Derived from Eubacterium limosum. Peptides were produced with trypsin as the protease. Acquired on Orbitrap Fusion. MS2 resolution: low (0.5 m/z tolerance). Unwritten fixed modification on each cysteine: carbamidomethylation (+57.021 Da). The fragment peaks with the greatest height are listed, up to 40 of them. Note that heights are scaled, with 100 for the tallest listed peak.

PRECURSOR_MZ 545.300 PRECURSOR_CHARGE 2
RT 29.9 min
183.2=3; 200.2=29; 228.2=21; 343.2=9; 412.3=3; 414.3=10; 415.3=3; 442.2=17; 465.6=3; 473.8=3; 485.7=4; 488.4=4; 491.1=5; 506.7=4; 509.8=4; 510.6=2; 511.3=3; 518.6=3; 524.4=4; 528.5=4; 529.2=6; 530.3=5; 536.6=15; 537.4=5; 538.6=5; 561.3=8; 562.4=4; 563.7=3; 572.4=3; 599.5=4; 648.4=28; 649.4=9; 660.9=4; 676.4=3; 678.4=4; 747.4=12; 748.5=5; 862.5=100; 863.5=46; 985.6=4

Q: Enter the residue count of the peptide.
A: A total of 10 residues.

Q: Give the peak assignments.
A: 862.5 [y8]; 863.5 [y8 iso1]; 200.2 [a2]; 648.4 [y6]; 228.2 [b2]; 442.2 [b4]; 536.6 [precursor-H2O^2]; 747.4 [y7]; 414.3 [y4]; 649.4 [y6 iso1]; 343.2 [b3]; 561.3 [y5]; 529.2 [b5]; 748.5 [y7 iso1]; 562.4 [y5 iso1]; 488.4 [y9^2]; 415.3 [y4 iso1]; 511.3 [b5-H2O]; 676.4 [b6]

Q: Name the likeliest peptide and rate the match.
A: NIDVSFPLGK
Est. probability: 99%

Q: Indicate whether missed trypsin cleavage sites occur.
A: Missed cleavages: none.

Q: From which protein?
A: UvrABC system protein A (uvrA, A0A6N3D3I6), residues 620 to 629.

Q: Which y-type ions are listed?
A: y4, y5, y6, y7, y8 and y9.